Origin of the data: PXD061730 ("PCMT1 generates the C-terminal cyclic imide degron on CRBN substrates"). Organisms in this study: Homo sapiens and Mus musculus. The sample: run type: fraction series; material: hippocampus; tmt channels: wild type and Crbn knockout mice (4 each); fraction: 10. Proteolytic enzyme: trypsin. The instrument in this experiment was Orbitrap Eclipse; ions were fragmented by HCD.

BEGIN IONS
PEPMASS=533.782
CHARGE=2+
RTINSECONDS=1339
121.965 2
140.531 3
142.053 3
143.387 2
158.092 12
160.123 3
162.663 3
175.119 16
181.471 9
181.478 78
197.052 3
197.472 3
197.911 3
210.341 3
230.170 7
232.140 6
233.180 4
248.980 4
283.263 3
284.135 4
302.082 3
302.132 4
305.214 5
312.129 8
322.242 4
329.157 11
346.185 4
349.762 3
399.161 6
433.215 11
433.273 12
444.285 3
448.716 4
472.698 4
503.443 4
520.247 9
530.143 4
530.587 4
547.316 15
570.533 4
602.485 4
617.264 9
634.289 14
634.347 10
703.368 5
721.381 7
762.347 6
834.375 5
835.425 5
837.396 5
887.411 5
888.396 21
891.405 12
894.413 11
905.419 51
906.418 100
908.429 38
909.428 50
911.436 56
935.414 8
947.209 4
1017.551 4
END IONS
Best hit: (+304.21)-QNSSNGR
Probability: 99%
Monoisotopic mass: 1065.5488 Da; Intensity explained: 21%; Backbone bonds with an ion: 6 of 6
Peak identities: 175.119 y1, 547.316 b2, 634.289 y6, 158.092 y1-17, 433.273 b1, 329.157 y3-17, 433.215 y4, 634.347 b3, 617.264 y6-17, 520.247 y5, 721.381 b4, 232.140 y2, 703.368 b4-18, 305.214 tag ion, 835.425 b5, 346.185 y3